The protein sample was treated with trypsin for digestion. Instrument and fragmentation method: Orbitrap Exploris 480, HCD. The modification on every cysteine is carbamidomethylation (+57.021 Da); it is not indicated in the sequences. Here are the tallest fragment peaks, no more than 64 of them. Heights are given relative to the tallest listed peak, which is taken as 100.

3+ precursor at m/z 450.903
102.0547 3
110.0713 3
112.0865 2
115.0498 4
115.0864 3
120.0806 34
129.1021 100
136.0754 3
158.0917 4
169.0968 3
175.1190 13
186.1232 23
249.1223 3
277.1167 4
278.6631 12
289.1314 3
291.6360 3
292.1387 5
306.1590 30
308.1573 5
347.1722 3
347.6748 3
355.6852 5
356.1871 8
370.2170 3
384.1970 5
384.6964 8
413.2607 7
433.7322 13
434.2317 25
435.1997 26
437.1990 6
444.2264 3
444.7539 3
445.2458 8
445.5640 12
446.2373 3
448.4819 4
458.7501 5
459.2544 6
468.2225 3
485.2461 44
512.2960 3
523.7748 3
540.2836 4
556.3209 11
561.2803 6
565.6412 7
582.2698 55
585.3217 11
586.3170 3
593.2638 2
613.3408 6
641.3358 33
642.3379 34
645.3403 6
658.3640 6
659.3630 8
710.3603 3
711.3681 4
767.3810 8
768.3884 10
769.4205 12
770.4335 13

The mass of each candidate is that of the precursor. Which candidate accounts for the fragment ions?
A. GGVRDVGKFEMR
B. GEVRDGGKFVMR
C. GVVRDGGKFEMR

Which one? A, GGVRDVGKFEMR. In terms of matched b and y ions, the counts are 16 for A, 2 for B and 12 for C.

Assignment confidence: 99%
Assignments: 175.1190 y1; 306.1590 y2; 435.1997 y3; 582.2698 y4; 291.6360 y4++; 710.3603 y5; 355.6852 y5++; 767.3810 y6; 384.1970 y6++; 433.7322 y7++; 115.0498 b2; 370.2170 b4; 485.2461 b5; 641.3358 b7; 769.4205 b8; 458.7501 b9++; 158.0917 y1-NH3; 289.1314 y2-NH3; 347.1722 y5-NH3++; 468.2225 b5-NH3; 186.1232 a3; 613.3408 a7; 249.1223 FE-CO internal; 277.1167 FE internal; 102.0547 imm(E); 112.0865 imm(R-NH3); 120.0806 imm(F)